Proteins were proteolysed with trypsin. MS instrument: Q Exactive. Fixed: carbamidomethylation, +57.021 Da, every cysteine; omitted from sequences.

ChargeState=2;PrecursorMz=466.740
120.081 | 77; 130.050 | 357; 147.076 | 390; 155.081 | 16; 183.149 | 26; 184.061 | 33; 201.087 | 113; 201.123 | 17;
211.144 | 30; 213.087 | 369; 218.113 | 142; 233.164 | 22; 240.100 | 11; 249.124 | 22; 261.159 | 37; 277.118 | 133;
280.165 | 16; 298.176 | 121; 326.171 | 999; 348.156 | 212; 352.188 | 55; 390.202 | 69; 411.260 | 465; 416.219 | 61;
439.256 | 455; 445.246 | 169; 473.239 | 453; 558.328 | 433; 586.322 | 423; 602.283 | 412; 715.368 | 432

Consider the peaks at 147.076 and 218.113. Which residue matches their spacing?
For a gap of 71.037, the match is alanine (A), with residue mass 71.037.

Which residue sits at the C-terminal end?
Glutamine, written Q.

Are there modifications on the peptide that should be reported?
No, none.

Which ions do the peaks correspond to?
  147.076 y1
  218.113 y2
  211.144 b2
  326.171 b3
  439.256 b4
  586.322 b5
  715.368 b6
  130.050 y1-17
  201.087 y2-17
  183.149 a2
  298.176 a3
  411.260 a4
  558.328 a5
  213.087 PD internal
  233.164 IF-28 internal
  249.124 FE-28 internal
  261.159 IF internal
  277.118 FE internal
  348.156 FEA internal
  390.202 IFE internal
  473.239 PDIF internal
  602.283 PDIFE internal
  120.081 imm. F

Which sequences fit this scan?
1. LPDIFEAQ (99%)